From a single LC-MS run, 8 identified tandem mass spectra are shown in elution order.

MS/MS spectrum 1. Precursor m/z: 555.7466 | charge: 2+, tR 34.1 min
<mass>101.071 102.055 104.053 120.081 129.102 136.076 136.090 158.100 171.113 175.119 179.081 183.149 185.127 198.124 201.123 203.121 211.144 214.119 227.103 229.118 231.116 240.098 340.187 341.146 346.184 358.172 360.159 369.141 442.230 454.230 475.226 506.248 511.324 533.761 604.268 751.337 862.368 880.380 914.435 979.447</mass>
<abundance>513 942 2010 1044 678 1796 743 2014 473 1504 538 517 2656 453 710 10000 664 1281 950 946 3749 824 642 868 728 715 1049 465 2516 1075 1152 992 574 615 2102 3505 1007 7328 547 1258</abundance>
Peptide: MVQ[Deamidated]FEENGR
Assignment confidence: almost certain, 99%
Alternatives: none close
Molecular formula: C46H71N13O17S
Calculated mass: 1109.4812 Da
Backbone bonds with an ion: 7 of 8
From protein: T-complex protein 1 subunit gamma (CCT3, P49368)
Species: Homo sapiens
Order taken from the database: N7-G8
Fragment matches:
102.055,immonium E
104.053,immonium M
120.081,immonium F
175.119,y1
201.123,VQ[Deamidated]-CO internal
203.121,a2
229.118,VQ[Deamidated] internal
231.116,b2
346.184,y3
360.159,b3
475.226,y4
604.268,y5
751.337,y6
862.368,y7-H2O
880.380,y7
979.447,y8

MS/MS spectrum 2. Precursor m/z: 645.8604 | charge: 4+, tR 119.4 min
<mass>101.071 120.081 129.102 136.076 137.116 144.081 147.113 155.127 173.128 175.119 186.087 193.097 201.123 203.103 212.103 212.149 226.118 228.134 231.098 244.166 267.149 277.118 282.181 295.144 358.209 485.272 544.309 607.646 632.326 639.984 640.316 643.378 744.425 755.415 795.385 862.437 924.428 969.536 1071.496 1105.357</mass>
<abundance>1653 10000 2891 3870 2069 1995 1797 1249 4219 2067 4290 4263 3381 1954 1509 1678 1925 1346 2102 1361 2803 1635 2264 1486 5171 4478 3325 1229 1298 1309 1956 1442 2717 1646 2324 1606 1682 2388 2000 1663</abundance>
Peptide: LSVGAVSSKPTTPTIATPQTVSVPNK
Assignment confidence: highly likely, 90%
Alternatives: none close
Molecular formula: C113H194N30O38
Calculated mass: 2579.4170 Da
Backbone bonds with an ion: 7 of 25
From protein: Transcription initiation factor TFIID subunit 9B (TAF9B, Q9HBM6)
Species: Homo sapiens
Order taken from the database: L1-S2, V3-T17, P18-Q19, S22-V23, P24-N25
Fragment matches:
101.071,immonium Q
129.102,y1-H2O
147.113,y1
173.128,a2
201.123,b2
228.134,VGA internal
282.181,b3-H2O
358.209,y3
485.272,y9²⁺
544.309,y5
643.378,y6
744.425,y7
969.536,y9

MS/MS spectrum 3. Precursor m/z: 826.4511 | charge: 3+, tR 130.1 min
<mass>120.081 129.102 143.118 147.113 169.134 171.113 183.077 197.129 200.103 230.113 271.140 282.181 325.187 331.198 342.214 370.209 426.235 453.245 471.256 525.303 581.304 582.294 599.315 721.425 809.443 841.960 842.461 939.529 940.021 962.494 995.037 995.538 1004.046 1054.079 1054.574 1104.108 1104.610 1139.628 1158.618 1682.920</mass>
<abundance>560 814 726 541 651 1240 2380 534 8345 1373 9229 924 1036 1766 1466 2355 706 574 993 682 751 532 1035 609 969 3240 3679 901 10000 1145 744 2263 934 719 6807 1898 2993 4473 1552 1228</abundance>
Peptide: AQAVTQPVPLAN[Deamidated]KPVPAQSTFPSK
Assignment confidence: highly likely, 90%
Alternatives: none close
Molecular formula: C112H181N29O34
Calculated mass: 2476.3326 Da
Backbone bonds with an ion: 10 of 23
From protein: YLP motif-containing protein 1 (YLPM1, P49750)
Species: Homo sapiens
Order taken from the database: A1-Q2, P7-V8, P9-K13, P14-V15, P16-F21, P22-S23
Fragment matches:
120.081,immonium F
129.102,y1-H2O
143.118,AV-CO internal
147.113,y1
169.134,PV-CO internal
171.113,AV internal
183.077,b2-NH3
197.129,PV internal
200.103,b2
230.113,TQ internal
271.140,b3
282.181,PLA internal
325.187,QPV internal
331.198,y3
342.214,a4
370.209,b4
426.235,VTQP internal
453.245,b5-H2O
471.256,b5
525.303,PLAN[Deamidated]K internal
581.304,b6-H2O
582.294,b6-NH3
599.315,b6
841.960,y16²⁺
842.461,y16²⁺ isotope
940.021,y18²⁺
962.494,y9
995.037,y19-H2O²⁺
995.538,y19-NH3²⁺
1004.046,y19²⁺
1054.574,y20²⁺
1104.108,y21²⁺
1104.610,y21²⁺ isotope
1139.628,y22²⁺
1158.618,y11
1682.920,y16

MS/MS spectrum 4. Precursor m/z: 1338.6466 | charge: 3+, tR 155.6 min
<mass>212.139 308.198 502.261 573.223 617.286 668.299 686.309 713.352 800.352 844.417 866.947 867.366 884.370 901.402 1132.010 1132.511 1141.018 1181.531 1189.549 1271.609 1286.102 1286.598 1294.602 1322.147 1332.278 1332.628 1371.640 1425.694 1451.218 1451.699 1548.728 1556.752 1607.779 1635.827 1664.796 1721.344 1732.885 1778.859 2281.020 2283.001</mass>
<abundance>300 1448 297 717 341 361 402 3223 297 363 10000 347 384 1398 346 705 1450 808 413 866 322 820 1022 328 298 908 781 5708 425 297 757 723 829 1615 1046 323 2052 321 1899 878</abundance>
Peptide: NSQQDLNTPDTRPAGLEEADQPPLPGEQGINLDNSGPK as its M+1 isotope
Assignment confidence: highly likely, 90%
Alternatives: none close
Molecular formula: C167H266N50O65
Calculated mass: 4011.9046 Da
Backbone bonds with an ion: 12 of 37
From protein: Nuclear receptor coactivator 6 (NCOA6, Q14686)
Species: Homo sapiens
Order taken from the database: N1-D5, P9-R12, P13-Q21, P23-L24, P25-G26, E27-I30, N31-L32, N34-K38
Fragment matches:
308.198,PPL internal
502.261,y5
573.223,b5
617.286,y6
668.299,b6-H2O
686.309,b6
713.352,y14²⁺
800.352,b7
844.417,y8
866.947,y17²⁺
884.370,b8-NH3
901.402,b8
1132.010,b21-H2O²⁺
1132.511,b21-NH3²⁺
1141.018,b21²⁺
1189.549,b22²⁺
1271.609,y12
1286.102,b24-NH3²⁺
1286.598,b24-NH3²⁺ isotope
1294.602,b24²⁺
1322.147,y26²⁺
1332.628,precursor-NH3³⁺
1371.640,b26²⁺
1425.694,y14
1556.752,y30²⁺
1635.827,y16
1732.885,y17
2281.020,b21

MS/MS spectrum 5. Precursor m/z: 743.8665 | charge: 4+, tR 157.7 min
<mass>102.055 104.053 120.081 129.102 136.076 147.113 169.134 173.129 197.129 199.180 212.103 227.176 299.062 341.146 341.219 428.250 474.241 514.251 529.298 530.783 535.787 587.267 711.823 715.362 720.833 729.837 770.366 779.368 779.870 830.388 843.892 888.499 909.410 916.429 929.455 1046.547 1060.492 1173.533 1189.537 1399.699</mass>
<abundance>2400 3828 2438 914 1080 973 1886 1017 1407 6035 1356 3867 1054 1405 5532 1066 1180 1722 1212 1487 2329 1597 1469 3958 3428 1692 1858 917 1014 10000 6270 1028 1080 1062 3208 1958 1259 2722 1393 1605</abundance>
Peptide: ILPVYEQGSHFQPSTVEMVDGETSPPK
Assignment confidence: highly likely, 90%
Alternatives: none close
Molecular formula: C132H202N32O44S
Calculated mass: 2971.4273 Da
Backbone bonds with an ion: 11 of 26
From protein: DNA topoisomerase 3-alpha (TOP3A, Q13472)
Species: Homo sapiens
Order taken from the database: P3-Q12, P13-V16, G21-E22
Fragment matches:
102.055,immonium E
104.053,immonium M
120.081,immonium F
129.102,y1-H2O
136.076,immonium Y
147.113,y1
169.134,PV-CO internal
197.129,PV internal
199.180,a2
227.176,b2
341.219,y3
428.250,y4
514.251,PSTVE internal
529.298,y5
715.362,y7
729.837,y14-H2O²⁺
830.388,y8
916.429,y17-NH3²⁺
929.455,y9
1060.492,y10
1189.537,y11
1399.699,b12

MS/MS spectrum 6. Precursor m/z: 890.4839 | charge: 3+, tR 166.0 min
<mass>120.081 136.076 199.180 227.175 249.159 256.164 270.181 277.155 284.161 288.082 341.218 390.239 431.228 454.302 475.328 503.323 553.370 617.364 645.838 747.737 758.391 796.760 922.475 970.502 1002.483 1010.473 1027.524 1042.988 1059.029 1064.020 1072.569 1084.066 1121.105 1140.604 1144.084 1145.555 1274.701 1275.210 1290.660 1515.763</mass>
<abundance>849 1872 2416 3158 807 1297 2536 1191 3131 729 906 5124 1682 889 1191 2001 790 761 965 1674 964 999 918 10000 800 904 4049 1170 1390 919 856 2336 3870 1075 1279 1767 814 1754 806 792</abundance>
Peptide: LLYILNPPETQVEKEQITGQIDK
Assignment confidence: highly likely, 90%
Alternatives: none close
Molecular formula: C120H197N29O39
Calculated mass: 2668.4323 Da
Backbone bonds with an ion: 5 of 22
From protein: E3 ubiquitin-protein ligase RBBP6 (RBBP6, Q7Z6E9)
Species: Homo sapiens
Order taken from the database: P7-K23
Fragment matches:
136.076,immonium Y
199.180,a2
227.175,b2
249.159,LY-CO internal
277.155,LY internal
341.218,ILN internal
390.239,b3
475.328,a4
503.323,b4
970.502,y17²⁺
1027.524,y18²⁺
1140.604,y20²⁺

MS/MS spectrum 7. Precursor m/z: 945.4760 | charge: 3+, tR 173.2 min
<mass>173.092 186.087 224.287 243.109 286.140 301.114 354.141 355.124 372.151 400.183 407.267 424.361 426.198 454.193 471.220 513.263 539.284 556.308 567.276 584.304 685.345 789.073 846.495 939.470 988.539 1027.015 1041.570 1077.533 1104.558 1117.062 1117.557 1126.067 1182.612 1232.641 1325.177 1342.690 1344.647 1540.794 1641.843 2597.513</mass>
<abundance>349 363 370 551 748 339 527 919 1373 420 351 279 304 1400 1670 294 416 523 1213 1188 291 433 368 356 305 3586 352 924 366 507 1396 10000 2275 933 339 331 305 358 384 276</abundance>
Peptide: ANGEVLPTPGQETPTPIHDLSASDFLK
Assignment confidence: highly likely, 90%
Alternatives: none close
Molecular formula: C125H196N32O43
Calculated mass: 2833.4134 Da
Backbone bonds with an ion: 12 of 26
From protein: LysM and putative peptidoglycan-binding domain-containing protein 1 (LYSMD1, Q96S90)
Species: Homo sapiens
Order taken from the database: A1-N2, P9-E12, P14-T15, P16-D24, F25-L26
Fragment matches:
186.087,b2
243.109,b3
286.140,GEV internal
301.114,NGE internal
354.141,b4-H2O
355.124,b4-NH3
372.151,b4
400.183,NGEV internal
407.267,y3
454.193,b5-NH3
471.220,b5
556.308,a6
567.276,b6-NH3
584.304,b6
939.470,precursor-H2O³⁺
1027.015,y19²⁺
1077.533,y20²⁺
1104.558,b22-H2O²⁺
1117.062,y21-H2O²⁺
1117.557,y21-NH3²⁺
1126.067,y21²⁺
1182.612,y22²⁺
1325.177,y25²⁺
1342.690,y12
1344.647,b26²⁺
1540.794,y14
1641.843,y15

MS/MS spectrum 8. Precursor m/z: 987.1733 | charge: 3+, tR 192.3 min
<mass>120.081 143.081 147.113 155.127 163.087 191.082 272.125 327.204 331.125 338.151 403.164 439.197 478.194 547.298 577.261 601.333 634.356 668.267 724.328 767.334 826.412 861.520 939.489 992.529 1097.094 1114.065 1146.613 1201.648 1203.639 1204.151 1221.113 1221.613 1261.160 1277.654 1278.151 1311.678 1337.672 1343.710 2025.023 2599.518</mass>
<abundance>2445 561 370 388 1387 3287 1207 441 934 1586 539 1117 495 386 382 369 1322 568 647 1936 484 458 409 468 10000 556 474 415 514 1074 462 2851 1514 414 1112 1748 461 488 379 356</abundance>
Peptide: [Carbamyl]-FFTDNVPALVQGFHAAPQDVKPNYLK
Assignment confidence: highly likely, 90%
Alternatives: none close
Molecular formula: C138H203N35O38
Calculated mass: 2958.5028 Da
Backbone bonds with an ion: 10 of 25
From protein: MMS19 nucleotide excision repair protein homolog (MMS19, Q96T76)
Species: Homo sapiens
Order taken from the database: P7-A16, P17-D19, V20-K21, P22-L25
Fragment matches:
120.081,immonium F
143.081,AA internal
147.113,y1
163.087,a1
191.082,b1
331.125,TDN internal
338.151,b2
439.197,b3
478.194,FTDN internal
601.333,y10²⁺
634.356,y5
668.267,b5
767.334,b6
861.520,y7
1097.094,y20²⁺
1201.648,y10
1203.639,y22²⁺
1204.151,y22²⁺ isotope
1261.160,y23²⁺
1311.678,y24²⁺

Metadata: The sample material stems from Homo sapiens. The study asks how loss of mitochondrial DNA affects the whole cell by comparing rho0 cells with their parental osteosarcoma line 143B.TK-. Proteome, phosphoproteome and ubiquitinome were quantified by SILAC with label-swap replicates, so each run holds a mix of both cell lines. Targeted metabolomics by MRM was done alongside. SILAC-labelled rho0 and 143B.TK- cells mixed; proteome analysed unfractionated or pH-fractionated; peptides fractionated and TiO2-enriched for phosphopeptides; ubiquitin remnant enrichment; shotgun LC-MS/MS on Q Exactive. Recorded for this sample: material: cells; strain: 143B.TK- and its rho0 derivative (mixed); method: SILAC labelling, Q Exactive; silac mix: rho0 cells versus parental 143B.TK- cells. The digestion used trypsin. Tandem mass spectra were obtained by HCD.